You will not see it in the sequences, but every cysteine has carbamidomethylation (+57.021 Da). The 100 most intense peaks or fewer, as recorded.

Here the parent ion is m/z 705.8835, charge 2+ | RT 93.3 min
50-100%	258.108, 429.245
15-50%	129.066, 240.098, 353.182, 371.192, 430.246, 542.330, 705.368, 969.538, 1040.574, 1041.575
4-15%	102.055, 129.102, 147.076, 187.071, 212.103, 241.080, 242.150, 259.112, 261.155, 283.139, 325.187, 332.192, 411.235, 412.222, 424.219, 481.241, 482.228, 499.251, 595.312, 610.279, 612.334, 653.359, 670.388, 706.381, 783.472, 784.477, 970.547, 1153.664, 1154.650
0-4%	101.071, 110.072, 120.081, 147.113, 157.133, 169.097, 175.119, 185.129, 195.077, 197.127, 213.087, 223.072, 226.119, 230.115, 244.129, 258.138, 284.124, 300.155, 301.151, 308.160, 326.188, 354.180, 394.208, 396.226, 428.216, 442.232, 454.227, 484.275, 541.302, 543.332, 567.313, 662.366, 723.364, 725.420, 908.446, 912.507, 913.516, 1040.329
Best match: EQIAGELQLPANK
P(correct): 99%
Alternative assignments: none found
PTMs: none
Theoretical neutral mass: 1409.7514 Da
Backbone bonds with an ion: 11 of 12
Precursor neutral mass: 1409.752 Da
Matched peaks:
429.245: y4
258.108: b2
240.098: b2-18
969.538: y9
1040.574: y10
353.182: b3-18
129.066: int. AG
430.246: y4 isotope
542.330: y5
371.192: b3
1041.575: y10 isotope
970.547: y9 isotope
261.155: y2
783.472: y7
102.055: a1
241.080: b2-17
283.139: int. PAN
1153.664: y11
670.388: y6
411.235: y4-18
424.219: b4-18
481.241: b5-18
242.150: int. QI
412.222: y4-17
653.359: y6-17
187.071: int. GE
129.102: y1-18
259.112: b2 isotope
482.228: b5-17
499.251: b5
610.279: b6-18
332.192: y3
784.477: y7 isotope
244.129: y2-17
543.332: y5 isotope
169.097: int. PA
147.113: y1
300.155: int. GEL
428.216: int. GELQ
912.507: y8
723.364: b7-18
396.226: int. LPAN
101.071: imm(Q)
913.516: y8 isotope
442.232: b4
230.115: a2
185.129: int. IA
157.133: int. IA-28
484.275: int. ELQL

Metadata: The protease used was trypsin. The instrument used was Q Exactive.